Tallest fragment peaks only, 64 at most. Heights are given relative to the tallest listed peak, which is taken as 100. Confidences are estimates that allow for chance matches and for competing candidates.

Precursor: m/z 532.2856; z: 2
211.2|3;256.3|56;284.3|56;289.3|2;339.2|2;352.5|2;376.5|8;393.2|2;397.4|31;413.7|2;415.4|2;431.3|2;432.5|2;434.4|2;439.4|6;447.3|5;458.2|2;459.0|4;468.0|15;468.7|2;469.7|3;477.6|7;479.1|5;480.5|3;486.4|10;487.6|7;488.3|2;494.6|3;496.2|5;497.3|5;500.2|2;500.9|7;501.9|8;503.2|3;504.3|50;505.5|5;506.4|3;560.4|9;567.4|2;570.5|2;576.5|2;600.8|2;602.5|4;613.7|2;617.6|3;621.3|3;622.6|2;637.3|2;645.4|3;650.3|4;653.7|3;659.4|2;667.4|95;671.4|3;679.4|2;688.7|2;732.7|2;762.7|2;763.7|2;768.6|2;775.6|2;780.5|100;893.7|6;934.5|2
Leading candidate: [Carbamidomethyl]-LLIYGASNR
Certainty: 85%
Lower-ranked matches: another sequence or form (15%)
Modified residues: carbamidomethylation on the N-terminus; Chemical formula: C47H78N14O14; Theoretical neutral mass: 1062.5822 Da; Bond coverage: 6 of 8; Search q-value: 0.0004; Neutral mass: 1062.557 Da; Residues whose order the peaks leave open: A6-S7, N8-R9
What each peak is: 289.3 -> y2 | 504.3 -> y5 | 667.4 -> y6 | 780.5 -> y7 | 893.7 -> y8 | 284.3 -> b2 | 397.4 -> b3 | 560.4 -> b4 | 617.6 -> b5 | 486.4 -> y5-H2O | 256.3 -> a2

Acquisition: Derived from Homo sapiens. Sample conditions: material: cerebrospinal fluid; clinical group: pneumococcal meningitis; time: hospital admission, before antibiotics. Enzyme: trypsin. Peptides were fragmented with CID and the spectra were recorded on LTQ Orbitrap. The fragment scans are low resolution (about ±0.5 m/z).